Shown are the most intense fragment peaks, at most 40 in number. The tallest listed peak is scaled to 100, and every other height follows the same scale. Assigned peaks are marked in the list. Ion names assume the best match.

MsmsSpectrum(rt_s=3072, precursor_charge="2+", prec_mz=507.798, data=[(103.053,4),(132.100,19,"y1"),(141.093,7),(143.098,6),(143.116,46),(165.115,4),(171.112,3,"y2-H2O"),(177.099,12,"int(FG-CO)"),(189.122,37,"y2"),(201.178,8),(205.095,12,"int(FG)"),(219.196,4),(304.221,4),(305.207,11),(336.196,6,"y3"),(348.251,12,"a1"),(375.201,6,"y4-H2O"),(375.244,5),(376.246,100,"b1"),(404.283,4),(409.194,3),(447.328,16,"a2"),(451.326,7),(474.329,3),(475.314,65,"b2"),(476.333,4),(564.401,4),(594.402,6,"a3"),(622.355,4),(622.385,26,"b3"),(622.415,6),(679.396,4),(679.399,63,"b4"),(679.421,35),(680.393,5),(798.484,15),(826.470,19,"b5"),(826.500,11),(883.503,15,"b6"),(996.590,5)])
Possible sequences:
* [+304.2054]-AVFGFGI: secure, 99%
Modifications: an iTRAQ 8-plex tag on the N-terminus; Molecular formula: C43[13C]7H75N10[15N]O11; Calculated monoisotopic mass: 1013.5853 Da; Explained intensity: 67%; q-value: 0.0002; Neutral mass: 1013.581 Da; Residues whose order the peaks leave open: none

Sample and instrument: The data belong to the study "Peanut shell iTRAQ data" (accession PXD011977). The sample was obtained from Arachis hypogaea. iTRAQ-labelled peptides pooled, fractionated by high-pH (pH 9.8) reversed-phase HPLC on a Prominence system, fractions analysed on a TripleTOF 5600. Conditions of this sample: run type: fraction series; material: shell; extract: high-pH reversed-phase peptide fraction; itraq channels: mixed treatment conditions. The peptides result from digestion with trypsin. Instrument | TripleTOF 5600.